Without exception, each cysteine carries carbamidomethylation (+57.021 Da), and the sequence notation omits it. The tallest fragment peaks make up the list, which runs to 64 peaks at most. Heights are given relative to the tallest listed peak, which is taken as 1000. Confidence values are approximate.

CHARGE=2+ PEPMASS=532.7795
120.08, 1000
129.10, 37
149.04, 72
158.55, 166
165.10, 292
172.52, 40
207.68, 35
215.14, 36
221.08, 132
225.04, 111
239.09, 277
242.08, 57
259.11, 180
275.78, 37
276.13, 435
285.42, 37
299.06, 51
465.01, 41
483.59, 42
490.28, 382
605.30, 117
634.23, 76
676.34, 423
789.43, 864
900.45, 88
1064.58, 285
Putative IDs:
1. FQLADFAPR [99%]
Mods: none | Precursor error: -0.6 ppm | Matched intensity: 66% | Neutral mass: 1063.544 Da | Residues the ladder does not order: F1-Q2, F6-R9
What each peak is:
120.08 → imm(F)
259.11 → b2-17
276.13 → b2
490.28 → y4
605.30 → y5
676.34 → y6
789.43 → y7
900.45 → y8-17

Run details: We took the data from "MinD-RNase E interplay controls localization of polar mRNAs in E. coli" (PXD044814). The sample under study is from Escherichia coli. Peptides were generated by digestion with trypsin. Instrument of acquisition: Q Exactive Plus. Processing: isotope clusters collapsed and converted to charge 1; other peaks left as measured.